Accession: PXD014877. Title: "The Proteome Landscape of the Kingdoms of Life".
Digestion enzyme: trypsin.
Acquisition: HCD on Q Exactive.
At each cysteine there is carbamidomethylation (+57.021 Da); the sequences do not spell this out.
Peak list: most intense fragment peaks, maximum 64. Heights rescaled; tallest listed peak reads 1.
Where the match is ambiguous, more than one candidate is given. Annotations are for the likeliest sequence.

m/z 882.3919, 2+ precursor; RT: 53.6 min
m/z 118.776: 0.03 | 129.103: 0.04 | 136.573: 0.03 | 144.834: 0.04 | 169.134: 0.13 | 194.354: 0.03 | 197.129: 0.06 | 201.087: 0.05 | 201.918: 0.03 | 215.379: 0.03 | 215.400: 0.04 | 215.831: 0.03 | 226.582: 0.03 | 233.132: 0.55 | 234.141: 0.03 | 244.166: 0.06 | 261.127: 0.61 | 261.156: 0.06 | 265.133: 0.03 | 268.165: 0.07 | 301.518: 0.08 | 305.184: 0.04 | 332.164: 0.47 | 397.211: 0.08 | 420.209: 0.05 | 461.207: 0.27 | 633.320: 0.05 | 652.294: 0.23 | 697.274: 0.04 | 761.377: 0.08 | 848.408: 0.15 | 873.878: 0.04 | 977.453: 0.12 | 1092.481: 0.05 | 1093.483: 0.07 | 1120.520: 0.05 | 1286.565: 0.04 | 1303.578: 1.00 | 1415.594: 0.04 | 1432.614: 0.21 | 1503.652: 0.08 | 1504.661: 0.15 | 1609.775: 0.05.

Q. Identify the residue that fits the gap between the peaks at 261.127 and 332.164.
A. The match is alanine (A): gap 71.037, residue mass 71.037.

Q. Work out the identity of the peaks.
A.
234.141,y2
305.184,y3
420.209,y4
633.320,y6
761.377,y8
848.408,y9
977.453,y10
1092.481,y11
1303.578,y13
652.294,y13 2+
1432.614,y14
1503.652,y15
261.127,b2
332.164,b3
461.207,b4
129.103,y1-H2O
1286.565,y13-NH3
1415.594,y14-NH3
197.129,b2-CH4SO
268.165,b3-CH4SO
397.211,b4-CH4SO
233.132,a2
873.878,precursor-NH3 2+
201.087,int AE

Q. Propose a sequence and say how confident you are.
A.
1. M[+15.9949]LAEPNDESGANVDASK [confident]

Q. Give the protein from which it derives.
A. Ubiquitin-conjugating enzyme E2 G2 (UBE2G2, P60604, Homo sapiens), residues 126 to 142 (not unique: other genes encoding it, 10).